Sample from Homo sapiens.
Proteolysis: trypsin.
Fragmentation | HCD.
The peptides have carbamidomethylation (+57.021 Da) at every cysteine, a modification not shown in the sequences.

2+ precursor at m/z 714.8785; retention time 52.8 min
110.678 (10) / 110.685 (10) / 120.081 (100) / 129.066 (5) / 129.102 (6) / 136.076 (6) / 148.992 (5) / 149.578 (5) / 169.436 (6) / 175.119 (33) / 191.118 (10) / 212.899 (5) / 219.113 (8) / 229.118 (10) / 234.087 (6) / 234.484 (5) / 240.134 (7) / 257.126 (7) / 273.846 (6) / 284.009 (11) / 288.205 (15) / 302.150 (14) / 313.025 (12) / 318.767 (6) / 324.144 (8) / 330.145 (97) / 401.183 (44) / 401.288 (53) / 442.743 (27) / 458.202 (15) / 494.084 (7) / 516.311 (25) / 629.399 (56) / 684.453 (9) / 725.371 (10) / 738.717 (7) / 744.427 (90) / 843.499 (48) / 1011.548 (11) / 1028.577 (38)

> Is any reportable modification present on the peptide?
Yes, the peptide has cyclisation to pyroglutamate on the N-terminus.

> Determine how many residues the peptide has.
The peptide is 13 residues long.

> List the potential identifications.
(pyro)-QAFAGQVDLDLLR
Probability: 99%
Other contenders: none

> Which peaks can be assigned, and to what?
Imm-F at 120.081, internal AG at 129.066, y1 at 175.119, internal AF-CO at 191.118, internal AF at 219.113, internal DL at 229.118, internal AGQ at 257.126, y2 at 288.205, a3 at 302.150, b3 at 330.145, b4 at 401.183, y3 at 401.288, b5 at 458.202, y4 at 516.311, y5 at 629.399, y6 at 744.427, y7 at 843.499, y9-NH3 at 1011.548, y9 at 1028.577

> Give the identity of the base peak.
That's Imm-F at m/z 120.081, in other words the immonium ion of phenylalanine.

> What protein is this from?
Putative HERC2-like protein 3 (HERC2P3, Q9BVR0), residues 1018 to 1030; number of other genes with the same peptide: 1.

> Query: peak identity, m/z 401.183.
m/z 401.183 represents b4, namely the first 4 residues (QAFA), charge 1+.